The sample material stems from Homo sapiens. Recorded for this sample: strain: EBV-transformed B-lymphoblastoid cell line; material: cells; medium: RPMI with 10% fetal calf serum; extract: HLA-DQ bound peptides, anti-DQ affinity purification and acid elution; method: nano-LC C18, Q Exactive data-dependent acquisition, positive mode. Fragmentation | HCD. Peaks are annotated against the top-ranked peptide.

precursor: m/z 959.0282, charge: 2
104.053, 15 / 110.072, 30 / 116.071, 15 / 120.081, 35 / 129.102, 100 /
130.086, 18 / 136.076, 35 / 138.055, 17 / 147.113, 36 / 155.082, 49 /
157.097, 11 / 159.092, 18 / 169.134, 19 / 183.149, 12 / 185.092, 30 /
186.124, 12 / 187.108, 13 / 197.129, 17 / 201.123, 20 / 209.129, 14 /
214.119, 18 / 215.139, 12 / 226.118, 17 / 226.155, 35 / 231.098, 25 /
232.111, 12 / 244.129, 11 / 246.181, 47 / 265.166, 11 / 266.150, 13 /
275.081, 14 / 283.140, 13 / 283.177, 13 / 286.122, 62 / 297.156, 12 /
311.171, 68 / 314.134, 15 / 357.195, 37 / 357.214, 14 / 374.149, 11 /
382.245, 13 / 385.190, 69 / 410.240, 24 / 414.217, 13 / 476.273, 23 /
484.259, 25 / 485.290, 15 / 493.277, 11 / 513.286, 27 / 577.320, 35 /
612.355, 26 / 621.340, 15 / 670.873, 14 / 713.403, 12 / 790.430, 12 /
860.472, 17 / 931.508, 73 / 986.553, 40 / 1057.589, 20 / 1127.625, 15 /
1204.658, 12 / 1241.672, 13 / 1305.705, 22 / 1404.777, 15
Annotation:
  147.113 y1 +K
  246.181 y2 +V
  476.273 y4 +TE
  577.320 y5 +T
  790.430 y7 +NV
  986.553 y9 +PV
  1057.589 y10 +A
  1204.658 y11 +F
  1305.705 y12 +T
  1404.777 y13 +V
  226.155 b2 +KP
  283.177 b3 +G
  414.217 b4 +M
  513.286 b5 +V
  612.355 b6 +V
  713.403 b7 +T
  860.472 b8 +F
  931.508 b9 +A
  1127.625 b11 +PV
  1241.672 b12 +N
  621.340 b12++
  670.873 b13++ +V
  129.102 y1-H2O
  130.086 y1-NH3
  357.214 y3-H2O
  209.129 b2-NH3
  265.166 b3-H2O
  266.150 b3-NH3
  485.290 a5
  155.082 PG internal
  169.134 PV-CO internal
  186.124 VN-CO internal
  197.129 PV internal
  201.123 VT internal
  214.119 VN internal
  231.098 TE internal
  286.122 PGM internal
  311.171 PVN internal
  385.190 PGMV internal
  410.240 PVNV internal
  484.259 PGMVV internal
  104.053 imm M
  120.081 imm F
Proposed peptide: KPGMVVTFAPVNVTTEVK, very high
Modifications: none | Elemental formula: C87H145N21O25S | Mass error: -1.2 ppm | Share of listed intensity explained: 77% | Backbone bonds with an ion: 14 of 17 | Order not shown by the fragments: K1-P2, P10-V11, T15-E16